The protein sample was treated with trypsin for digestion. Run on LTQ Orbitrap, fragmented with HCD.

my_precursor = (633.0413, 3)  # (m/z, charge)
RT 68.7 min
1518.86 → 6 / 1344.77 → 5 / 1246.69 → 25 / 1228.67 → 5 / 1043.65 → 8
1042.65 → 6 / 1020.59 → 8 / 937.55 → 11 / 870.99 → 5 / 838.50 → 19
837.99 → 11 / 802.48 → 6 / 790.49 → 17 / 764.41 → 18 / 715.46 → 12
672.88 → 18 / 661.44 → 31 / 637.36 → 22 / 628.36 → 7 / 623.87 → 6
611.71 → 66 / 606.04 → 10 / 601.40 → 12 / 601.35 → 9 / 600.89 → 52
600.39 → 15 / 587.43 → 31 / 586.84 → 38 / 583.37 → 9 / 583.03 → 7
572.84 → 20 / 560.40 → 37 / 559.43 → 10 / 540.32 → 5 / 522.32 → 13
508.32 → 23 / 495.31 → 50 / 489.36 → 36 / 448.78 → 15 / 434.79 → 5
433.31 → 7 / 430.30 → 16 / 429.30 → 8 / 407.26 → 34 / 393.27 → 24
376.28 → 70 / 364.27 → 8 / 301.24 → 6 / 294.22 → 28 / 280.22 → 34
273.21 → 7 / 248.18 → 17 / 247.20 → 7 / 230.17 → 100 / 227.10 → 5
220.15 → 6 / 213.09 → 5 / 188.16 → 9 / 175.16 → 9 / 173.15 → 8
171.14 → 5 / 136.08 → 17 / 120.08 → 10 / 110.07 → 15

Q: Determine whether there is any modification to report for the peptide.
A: Yes. Modification(s): a TMT 6/10/11-plex tag on the N-terminus, a TMT 6/10/11-plex tag on K1, oxidation on M4 and a TMT 6/10/11-plex tag on K10.

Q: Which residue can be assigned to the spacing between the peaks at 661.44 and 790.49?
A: Difference 129.05, in line with glutamate (E) (residue mass 129.04).

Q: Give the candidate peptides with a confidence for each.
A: (tmt)-K(tmt)PEM(ox)FETAIK(tmt)
Confidence: 0.99
Alternatives: nothing close

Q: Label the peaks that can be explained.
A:
immonium F: 120.08
cleaved tag: 230.17
b1 2+: 294.22
y1: 376.28
b3 2+: 407.26
y2: 489.36
a1: 559.43
y3: 560.40
b1: 587.43
parent-CH4SO 3+: 611.71
y4: 661.44
y5: 790.49
y6: 937.55
y7-CH4SO: 1020.59
y9-CH4SO: 1246.69

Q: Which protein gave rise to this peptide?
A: General transcription factor II-I (GTF2I, P78347), residues 807 to 816.

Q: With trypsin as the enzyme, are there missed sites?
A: There are none.

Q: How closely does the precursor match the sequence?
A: The calculated value is m/z 633.0406, and the resulting error is +1.1 ppm.